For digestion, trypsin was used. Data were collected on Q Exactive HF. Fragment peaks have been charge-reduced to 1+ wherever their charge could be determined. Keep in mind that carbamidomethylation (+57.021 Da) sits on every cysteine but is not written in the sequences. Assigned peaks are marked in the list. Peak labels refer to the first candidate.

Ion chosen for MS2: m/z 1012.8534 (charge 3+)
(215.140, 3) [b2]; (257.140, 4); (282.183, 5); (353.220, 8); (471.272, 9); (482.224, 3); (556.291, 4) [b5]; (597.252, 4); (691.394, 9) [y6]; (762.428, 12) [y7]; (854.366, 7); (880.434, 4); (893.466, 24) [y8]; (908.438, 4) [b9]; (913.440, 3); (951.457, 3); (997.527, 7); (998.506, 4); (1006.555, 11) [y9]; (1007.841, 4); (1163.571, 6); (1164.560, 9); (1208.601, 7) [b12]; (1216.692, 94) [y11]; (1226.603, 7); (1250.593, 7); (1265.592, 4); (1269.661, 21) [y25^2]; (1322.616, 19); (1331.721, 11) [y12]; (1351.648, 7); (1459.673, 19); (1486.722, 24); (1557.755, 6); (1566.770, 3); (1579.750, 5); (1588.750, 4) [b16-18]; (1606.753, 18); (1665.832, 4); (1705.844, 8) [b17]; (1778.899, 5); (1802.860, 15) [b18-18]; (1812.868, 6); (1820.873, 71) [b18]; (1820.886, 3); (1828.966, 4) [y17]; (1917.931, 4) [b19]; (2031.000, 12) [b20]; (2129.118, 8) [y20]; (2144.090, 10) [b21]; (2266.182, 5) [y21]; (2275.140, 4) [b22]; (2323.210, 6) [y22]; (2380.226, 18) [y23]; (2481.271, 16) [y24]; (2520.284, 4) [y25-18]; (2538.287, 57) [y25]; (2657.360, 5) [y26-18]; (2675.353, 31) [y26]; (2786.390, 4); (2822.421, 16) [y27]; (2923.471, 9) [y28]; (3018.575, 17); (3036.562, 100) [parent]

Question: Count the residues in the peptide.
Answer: 29 amino acid residues.

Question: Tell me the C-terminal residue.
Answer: The residue is arginine (R).

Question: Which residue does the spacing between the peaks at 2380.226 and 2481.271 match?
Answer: The observed gap, 101.045, agrees with the residue mass of threonine (T), 101.048.

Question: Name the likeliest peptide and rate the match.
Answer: ITFHGTGGHGSRPETAVDPILMAAAFVQR (0.99)

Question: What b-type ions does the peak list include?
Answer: b2, b5, b9, b12, b17, b18, b19, b20, b21 and b22.